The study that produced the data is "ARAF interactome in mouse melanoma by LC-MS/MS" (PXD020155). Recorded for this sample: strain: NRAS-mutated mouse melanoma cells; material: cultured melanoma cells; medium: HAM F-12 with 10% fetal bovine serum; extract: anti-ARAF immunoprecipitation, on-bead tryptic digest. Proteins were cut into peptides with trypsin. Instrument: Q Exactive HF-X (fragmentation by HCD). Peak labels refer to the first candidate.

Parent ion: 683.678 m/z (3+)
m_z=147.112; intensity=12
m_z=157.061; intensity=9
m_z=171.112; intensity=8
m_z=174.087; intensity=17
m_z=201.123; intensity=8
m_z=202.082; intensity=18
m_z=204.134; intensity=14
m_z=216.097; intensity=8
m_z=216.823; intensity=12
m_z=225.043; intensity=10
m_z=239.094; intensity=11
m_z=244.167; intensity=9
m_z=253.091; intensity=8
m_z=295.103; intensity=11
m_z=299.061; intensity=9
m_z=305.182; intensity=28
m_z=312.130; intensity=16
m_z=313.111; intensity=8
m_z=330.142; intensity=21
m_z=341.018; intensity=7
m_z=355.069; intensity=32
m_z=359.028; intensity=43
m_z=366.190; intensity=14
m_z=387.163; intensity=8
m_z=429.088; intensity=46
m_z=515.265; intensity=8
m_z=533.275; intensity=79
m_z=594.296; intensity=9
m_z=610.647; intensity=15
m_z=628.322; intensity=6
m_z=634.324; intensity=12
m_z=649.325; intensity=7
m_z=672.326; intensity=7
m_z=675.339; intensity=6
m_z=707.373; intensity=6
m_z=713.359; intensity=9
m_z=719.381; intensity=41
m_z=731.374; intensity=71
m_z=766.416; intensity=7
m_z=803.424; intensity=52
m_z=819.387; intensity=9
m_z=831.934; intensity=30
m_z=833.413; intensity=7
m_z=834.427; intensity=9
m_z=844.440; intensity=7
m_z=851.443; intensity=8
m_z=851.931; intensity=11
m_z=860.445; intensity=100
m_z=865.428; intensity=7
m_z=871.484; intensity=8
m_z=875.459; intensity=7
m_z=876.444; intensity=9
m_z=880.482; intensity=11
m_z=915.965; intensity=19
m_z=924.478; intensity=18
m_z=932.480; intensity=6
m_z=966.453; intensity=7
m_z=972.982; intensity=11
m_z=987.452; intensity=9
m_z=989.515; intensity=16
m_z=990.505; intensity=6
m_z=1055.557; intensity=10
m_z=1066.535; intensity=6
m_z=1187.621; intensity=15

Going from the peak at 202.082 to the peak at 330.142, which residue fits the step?
The spacing comes out at 128.060. That corresponds to glutamine (Q), residue mass 128.059.

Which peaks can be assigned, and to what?
y1 +K 147.112
y2 +G 204.134
y3 +T 305.182
y5 +PM 533.275
y6 +T 634.324
y7 +P 731.374
y7(2+) 366.190
y10 +PNL 1055.557
y13(2+) +PRE 719.381
y15(2+) +PA 803.424
y16(2+) +G 831.934
y17(2+) +G 860.445
y18(2+) +Q 924.478
b2 +NS 202.082
b3 +Q 330.142
b4 +G 387.163
b9 865.428
y5-H2O 515.265
y7-H2O 713.359
y17-H2O(2+) 851.443
y17-NH3(2+) 851.931
y18-NH3(2+) 915.965
b3-H2O 312.130
b3-NH3 313.111
a2 174.087
SQ internal 216.097
PREPN internal 594.296

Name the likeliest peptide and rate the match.
NSQGGPAPREPNLPTPMTGK
Posterior probability: 99%

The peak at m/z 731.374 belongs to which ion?
The ion at m/z 731.374 is y7, corresponding to the last 7 residues (PTPMTGK), charge 1+.